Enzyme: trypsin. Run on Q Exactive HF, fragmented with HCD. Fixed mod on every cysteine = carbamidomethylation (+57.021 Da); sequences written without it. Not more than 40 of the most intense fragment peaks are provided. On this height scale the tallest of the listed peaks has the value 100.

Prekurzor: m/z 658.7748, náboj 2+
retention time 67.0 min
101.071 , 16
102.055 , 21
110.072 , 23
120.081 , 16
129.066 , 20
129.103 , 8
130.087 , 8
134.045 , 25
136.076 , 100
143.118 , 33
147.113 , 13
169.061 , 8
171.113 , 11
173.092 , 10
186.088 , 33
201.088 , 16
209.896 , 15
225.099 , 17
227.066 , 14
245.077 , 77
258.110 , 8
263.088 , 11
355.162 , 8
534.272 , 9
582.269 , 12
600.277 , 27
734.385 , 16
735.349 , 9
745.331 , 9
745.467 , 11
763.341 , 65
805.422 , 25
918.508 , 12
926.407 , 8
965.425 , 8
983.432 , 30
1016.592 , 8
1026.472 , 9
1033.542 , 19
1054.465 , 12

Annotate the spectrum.
134.05,y1
263.09,y2
225.10,b2
600.28,b5
763.34,b6
926.41,b7
983.43,b8
1054.47,b9
245.08,y2-H2O
582.27,b5-H2O
745.33,b6-H2O
965.43,b8-H2O
735.35,a6
1026.47,a9
101.07,internal GA-CO
129.07,internal GA
173.09,internal AE-CO
201.09,internal AE
258.11,internal GAE
102.06,Imm-E
110.07,Imm-H
120.08,Imm-F
136.08,Imm-Y

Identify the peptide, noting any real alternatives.
HSLFDYYGAED - 0.99

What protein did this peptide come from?
Pyruvate:ferredoxin oxidoreductase (pfo, Q183B6), residues 258 to 268.

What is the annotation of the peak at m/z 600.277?
m/z 600.277 is identified as b5, representing the first 5 residues (HSLFD), charge 1+.

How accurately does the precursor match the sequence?
Error -0.5 ppm vs. calculated m/z 658.7751.